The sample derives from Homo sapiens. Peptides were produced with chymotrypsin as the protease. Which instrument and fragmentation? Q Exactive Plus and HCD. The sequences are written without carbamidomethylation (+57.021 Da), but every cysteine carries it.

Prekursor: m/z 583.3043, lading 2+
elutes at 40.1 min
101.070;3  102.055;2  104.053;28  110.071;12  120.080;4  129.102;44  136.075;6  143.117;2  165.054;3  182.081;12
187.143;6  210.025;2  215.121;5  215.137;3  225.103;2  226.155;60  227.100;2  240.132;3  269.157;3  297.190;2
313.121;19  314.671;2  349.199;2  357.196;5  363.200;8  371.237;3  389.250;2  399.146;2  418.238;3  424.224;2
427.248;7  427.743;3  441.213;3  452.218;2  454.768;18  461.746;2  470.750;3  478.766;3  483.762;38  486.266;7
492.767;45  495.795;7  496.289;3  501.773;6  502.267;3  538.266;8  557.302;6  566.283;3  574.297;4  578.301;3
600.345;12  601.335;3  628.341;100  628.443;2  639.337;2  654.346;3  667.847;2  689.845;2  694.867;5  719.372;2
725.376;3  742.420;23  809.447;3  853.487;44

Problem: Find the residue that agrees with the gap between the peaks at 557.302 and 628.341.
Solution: The gap comes to 71.039. The residue that fits is alanine (A), residue mass 71.037.

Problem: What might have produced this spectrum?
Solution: TLRDAAPKMY
ID confidence: confident
Close rivals: none

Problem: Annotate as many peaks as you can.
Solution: 104.053 immonium M; 136.075 immonium Y; 182.081 y1; 187.143 a2; 215.137 b2; 226.155 internal-PK; 240.132 internal-AAP; 297.190 internal-APK; 313.121 y2; 314.671 b6²⁺; 357.196 internal-PKM; 363.200 b7²⁺; 371.237 b3; 418.238 b8-H2O²⁺; 427.248 b8²⁺; 441.213 y3; 483.762 b9-H2O²⁺; 486.266 b4; 492.767 b9²⁺; 538.266 y4; 557.302 b5; 574.297 precursor-H2O²⁺; 600.345 a6; 628.341 b6; 853.487 b8

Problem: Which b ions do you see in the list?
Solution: b2, b3, b4, b5, b6, b7, b8 and b9.

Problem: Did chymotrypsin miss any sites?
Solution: Missed cleavages: 1; C-terminal to L2.